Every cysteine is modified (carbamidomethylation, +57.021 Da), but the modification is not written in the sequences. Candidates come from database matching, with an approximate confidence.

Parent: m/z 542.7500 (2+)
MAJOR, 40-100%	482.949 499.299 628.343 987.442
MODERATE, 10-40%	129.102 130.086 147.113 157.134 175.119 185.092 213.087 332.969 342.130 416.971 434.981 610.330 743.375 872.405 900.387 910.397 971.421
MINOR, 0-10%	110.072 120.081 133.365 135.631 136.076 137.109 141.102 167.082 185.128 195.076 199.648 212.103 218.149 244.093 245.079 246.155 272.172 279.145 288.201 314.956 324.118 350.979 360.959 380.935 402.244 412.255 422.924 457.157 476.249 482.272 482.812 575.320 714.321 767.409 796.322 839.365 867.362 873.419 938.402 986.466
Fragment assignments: 175.12 is y1, 185.09 is a2, 195.08 is b2-H2O, 212.10 is PN internal, 213.09 is b2, 245.08 is N(+0.98)E internal, 288.20 is y2, 324.12 is b3-H2O, 342.13 is b3, 402.24 is y3, 457.16 is b4, 482.27 is y4-NH3, 499.30 is y4, 610.33 is y5-H2O, 628.34 is y5, 743.38 is y6, 872.41 is y7, 987.44 is y8
Putative peptide: PN(+0.98)EDEPNIR (0.99)
Mods: deamidation on N2
Chemical formula: C44H69N13O19
Theoretical neutral mass: 1083.4833 Da
Cleavages seen: 8 of 8
Order not shown by the fragments: none

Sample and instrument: The sample derives from Homo sapiens. The technique used to fragment the peptides was HCD.